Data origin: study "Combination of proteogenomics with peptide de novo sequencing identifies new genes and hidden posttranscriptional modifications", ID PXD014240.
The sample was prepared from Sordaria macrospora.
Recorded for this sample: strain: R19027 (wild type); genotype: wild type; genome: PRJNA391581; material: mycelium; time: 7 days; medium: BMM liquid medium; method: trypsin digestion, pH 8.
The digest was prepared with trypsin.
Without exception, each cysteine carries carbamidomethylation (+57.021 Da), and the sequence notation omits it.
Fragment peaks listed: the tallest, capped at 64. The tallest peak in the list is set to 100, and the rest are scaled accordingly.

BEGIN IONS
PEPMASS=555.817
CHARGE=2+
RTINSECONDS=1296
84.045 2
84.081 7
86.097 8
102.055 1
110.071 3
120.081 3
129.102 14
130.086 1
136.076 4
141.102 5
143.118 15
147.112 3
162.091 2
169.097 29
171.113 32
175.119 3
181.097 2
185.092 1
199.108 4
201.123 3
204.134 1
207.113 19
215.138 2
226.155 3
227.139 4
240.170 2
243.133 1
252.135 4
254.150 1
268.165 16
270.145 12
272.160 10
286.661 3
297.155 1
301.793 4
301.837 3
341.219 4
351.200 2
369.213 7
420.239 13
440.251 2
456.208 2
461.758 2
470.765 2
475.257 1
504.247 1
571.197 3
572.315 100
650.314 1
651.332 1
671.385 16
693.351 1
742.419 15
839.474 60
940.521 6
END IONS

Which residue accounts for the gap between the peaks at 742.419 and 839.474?
The residue mass of proline (P) is 97.053, which matches the gap of 97.055.

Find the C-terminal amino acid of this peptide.
Arginine (R).

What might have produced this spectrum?
1. AVTPAVPAQTR (confidence 0.99)

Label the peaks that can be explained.
572.315 [y5] | 839.474 [y8] | 171.113 [b2] | 169.097 [internal-PA] | 671.385 [y6] | 268.165 [internal-PAV] | 143.118 [a2] | 742.419 [y7] | 420.239 [y8²⁺] | 270.145 [internal-TPA] | 272.160 [b3] | 369.213 [b4] | 940.521 [y9] | 141.102 [internal-PA-CO] | 199.108 [internal-TP] | 341.219 [a4] | 252.135 [internal-TPA-H2O] | 201.123 [internal-VT] | 286.661 [y5²⁺] | 175.119 [y1] | 181.097 [internal-TP-H2O] | 461.758 [y9-H2O²⁺] | 470.765 [y9²⁺] | 84.045 [Imm-Q-NH3] | 351.200 [b4-H2O] | 440.251 [b5] | 475.257 [y4] | 254.150 [b3-H2O] | 297.155 [internal-PAQ]

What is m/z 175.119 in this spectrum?
That peak, m/z 175.119, is y1: the last residue (R), charge 1+.